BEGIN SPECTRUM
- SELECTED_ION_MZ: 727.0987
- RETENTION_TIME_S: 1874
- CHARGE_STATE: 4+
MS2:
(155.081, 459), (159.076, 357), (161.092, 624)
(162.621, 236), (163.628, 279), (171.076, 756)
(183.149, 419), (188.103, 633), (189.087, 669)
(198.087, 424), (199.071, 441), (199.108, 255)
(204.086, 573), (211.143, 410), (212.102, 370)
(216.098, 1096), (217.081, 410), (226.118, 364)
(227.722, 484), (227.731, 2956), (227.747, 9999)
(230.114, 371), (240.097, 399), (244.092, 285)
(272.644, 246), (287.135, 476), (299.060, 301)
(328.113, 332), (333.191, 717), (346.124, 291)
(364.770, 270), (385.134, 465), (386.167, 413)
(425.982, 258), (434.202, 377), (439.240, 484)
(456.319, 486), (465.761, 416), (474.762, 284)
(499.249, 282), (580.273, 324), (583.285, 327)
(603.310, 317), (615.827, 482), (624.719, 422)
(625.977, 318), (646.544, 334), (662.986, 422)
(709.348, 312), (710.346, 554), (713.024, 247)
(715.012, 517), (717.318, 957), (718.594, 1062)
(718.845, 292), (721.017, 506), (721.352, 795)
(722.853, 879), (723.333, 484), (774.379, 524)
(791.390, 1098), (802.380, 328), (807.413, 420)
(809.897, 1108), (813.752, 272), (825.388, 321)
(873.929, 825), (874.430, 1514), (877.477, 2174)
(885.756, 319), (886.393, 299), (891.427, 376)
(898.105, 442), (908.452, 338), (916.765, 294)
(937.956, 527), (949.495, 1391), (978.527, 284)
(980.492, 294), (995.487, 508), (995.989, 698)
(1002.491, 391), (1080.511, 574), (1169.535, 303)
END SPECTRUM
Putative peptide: NTSTINNGTQQQAQSMAATIKPGDDWK
Posterior probability: 90%
Other contenders: none in contention
PTMs: none | Precursor error: -0.5 ppm | Cleavages seen: 9 of 26 | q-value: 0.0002 | Precursor neutral mass: 2904.366 Da
Ion assignments:
a2 188.103
b2-H2O 198.087
b2-NH3 199.071
b2 216.098
y2 333.191
b4-H2O 386.167
b5-H2O 499.249
y13²⁺ 710.346
y6 717.318
y20³⁺ 721.017
y20³⁺ 13C 721.352
y14²⁺ 774.379
y15²⁺ 809.897
y16²⁺ 873.929
y16²⁺ 13C 874.430
b9-NH3 886.393
y17²⁺ 937.956

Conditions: Peptides were generated by digestion with trypsin. The method of fragmentation was HCD.